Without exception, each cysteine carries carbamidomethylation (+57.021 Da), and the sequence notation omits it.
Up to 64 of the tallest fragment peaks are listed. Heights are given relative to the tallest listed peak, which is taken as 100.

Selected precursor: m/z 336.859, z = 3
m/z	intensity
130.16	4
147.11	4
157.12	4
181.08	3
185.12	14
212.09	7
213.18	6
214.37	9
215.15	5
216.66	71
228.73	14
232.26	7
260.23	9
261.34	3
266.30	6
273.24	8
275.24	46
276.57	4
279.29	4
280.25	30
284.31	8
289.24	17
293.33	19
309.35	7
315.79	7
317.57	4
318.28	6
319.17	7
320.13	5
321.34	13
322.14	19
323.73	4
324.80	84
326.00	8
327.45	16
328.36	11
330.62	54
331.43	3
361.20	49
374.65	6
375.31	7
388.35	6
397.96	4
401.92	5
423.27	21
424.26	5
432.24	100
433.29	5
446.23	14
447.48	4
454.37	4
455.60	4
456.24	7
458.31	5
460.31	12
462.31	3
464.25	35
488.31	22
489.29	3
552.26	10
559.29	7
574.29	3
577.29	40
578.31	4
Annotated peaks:
y2 +WR: 361.20
y3 +A: 432.24
y3++: 216.66
y4++ +I: 273.24
b4: 464.25
b5 +I: 577.29
b5++: 289.24
b6++ +A: 324.80
b4-H2O: 446.23
b5-H2O++: 280.25
y3 M+1: 433.29
b5 M+1: 578.31
Peptide call: KYATIAWR
Chance of being right: 95%
Formula: C48H73N13O11
Calculated monoisotopic mass: 1007.5553 Da
Share of listed intensity explained: 49%
Bonds covered: 3 of 7
Protein match: Uncharacterized protein (A0A8W8KNR0)
Neutral mass: 1007.555 Da

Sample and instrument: Source species: Magallana gigas. The proteins had been digested by trypsin. Fragments were measured at unit resolution, so match them within 0.5 m/z.